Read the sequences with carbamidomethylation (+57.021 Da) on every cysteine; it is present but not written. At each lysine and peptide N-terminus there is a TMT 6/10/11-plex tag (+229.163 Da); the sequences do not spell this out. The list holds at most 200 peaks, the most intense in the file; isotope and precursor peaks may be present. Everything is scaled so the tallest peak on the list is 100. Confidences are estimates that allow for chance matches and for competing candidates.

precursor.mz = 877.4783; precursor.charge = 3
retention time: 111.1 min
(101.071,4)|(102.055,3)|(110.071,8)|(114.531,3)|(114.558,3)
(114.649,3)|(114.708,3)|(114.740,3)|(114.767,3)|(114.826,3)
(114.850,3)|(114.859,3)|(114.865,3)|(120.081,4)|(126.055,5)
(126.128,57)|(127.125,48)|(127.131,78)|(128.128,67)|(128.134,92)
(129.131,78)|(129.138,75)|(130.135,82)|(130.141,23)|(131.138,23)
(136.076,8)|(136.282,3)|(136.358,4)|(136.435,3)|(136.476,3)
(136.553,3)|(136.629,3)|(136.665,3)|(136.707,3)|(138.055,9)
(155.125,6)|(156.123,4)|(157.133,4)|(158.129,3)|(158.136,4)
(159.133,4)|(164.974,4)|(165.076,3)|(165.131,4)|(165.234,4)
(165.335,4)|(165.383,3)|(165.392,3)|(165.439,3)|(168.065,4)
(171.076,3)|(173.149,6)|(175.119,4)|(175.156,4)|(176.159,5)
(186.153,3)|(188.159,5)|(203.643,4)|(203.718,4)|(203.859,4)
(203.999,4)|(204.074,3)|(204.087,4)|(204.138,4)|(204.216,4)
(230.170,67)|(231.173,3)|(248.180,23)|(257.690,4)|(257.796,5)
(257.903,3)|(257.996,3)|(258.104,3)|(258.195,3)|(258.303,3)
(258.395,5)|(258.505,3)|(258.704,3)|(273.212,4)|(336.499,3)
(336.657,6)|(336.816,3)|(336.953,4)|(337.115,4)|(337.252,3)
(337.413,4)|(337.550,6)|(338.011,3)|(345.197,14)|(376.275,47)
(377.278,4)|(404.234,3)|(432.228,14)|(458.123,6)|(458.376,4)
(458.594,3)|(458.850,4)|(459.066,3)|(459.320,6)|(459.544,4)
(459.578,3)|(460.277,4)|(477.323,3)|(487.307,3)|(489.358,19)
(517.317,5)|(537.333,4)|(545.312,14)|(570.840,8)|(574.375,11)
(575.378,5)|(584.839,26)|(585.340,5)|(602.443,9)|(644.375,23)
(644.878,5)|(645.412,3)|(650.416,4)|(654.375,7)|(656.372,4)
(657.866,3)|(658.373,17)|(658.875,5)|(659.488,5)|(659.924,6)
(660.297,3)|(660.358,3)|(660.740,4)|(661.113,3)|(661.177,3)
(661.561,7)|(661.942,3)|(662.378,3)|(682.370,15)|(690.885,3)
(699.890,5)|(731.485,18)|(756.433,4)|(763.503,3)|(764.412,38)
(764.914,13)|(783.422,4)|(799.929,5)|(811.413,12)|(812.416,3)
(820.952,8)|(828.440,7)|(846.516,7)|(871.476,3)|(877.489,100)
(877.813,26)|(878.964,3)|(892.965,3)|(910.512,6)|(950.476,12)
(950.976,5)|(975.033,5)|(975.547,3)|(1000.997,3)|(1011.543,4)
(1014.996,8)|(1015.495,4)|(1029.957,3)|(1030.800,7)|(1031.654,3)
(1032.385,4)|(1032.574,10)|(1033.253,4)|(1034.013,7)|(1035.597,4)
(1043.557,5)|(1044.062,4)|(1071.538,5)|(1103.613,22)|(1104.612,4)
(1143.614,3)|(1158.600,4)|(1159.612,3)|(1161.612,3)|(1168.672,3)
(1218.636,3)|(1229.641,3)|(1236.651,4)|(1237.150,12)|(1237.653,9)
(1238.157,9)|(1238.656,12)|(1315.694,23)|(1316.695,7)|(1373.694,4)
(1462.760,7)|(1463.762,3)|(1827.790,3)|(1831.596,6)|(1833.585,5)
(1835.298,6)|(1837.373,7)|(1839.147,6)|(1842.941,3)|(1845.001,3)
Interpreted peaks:
- y1 +K, 376.275
- y2 +L, 489.358
- y3 +L, 602.443
- y4 +E, 731.485
- y5 +D, 846.516
- y6 +E, 975.547
- y7 +G, 1032.574
- y8 +A, 1103.613
- y9 +D, 1218.636
- y10 +P, 1315.694
- y11 +F, 1462.760
- y12(2+) +K, 910.512
- y13(2+) +E, 975.033
- y14(2+) +H, 1043.557
- y16(2+) +SL, 1143.614
- b1 +D, 345.197
- b2 +S, 432.228
- b3 +L, 545.312
- b4 +H, 682.370
- b5 +E, 811.413
- b6 +K, 1168.672
- b6(2+), 584.839
- b7(2+) +F, 658.373
- b9(2+) +PD, 764.412
- b10(2+) +A, 799.929
- b11(2+) +G, 828.440
- b12(2+) +E, 892.965
- b13(2+) +D, 950.476
- b14(2+) +E, 1014.996
- b15(2+) +L, 1071.538
- a2, 404.234
- a3, 517.317
- a4, 654.375
- a5, 783.422
- p-H2O(3+), 871.476
- internal EK, 487.307
- Imm-E, 102.055
- Imm-H, 110.071
- Imm-F, 120.081
- tag ion, 230.170
- reporter, 126.128
- reporter, 127.125
- reporter, 127.131
- reporter, 128.128
- reporter, 128.134
- reporter, 129.131
- reporter, 129.138
- reporter, 130.135
- reporter, 130.141
- reporter, 131.138
- tag ion iso1, 231.173
- y1 iso1, 377.278
- b6(2+) iso1, 585.340
- b7(2+) iso1, 658.875
- b9(2+) iso1, 764.914
- b5 iso1, 812.416
- b13(2+) iso1, 950.976
- b14(2+) iso1, 1015.495
- y14(2+) iso1, 1044.062
- y8 iso1, 1104.612
- y10 iso1, 1316.695
- y11 iso1, 1463.762
First choice: DSLHEKFPDAGEDELLK
Confidence: 99%
Mods: only the fixed ones; Chemical formula: C109[13C]12H191N24[15N]3O37; Monoisotopic mass: 2629.4208 Da; Mass error: -2.9 ppm; Cleavages seen: 16 of 16; Taxon: Mus musculus; Neutral mass: 2629.413 Da

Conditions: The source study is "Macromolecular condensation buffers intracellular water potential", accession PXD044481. Sample organism: Mus musculus. The proteins had been digested by trypsin. Acquired on Q Exactive with HCD.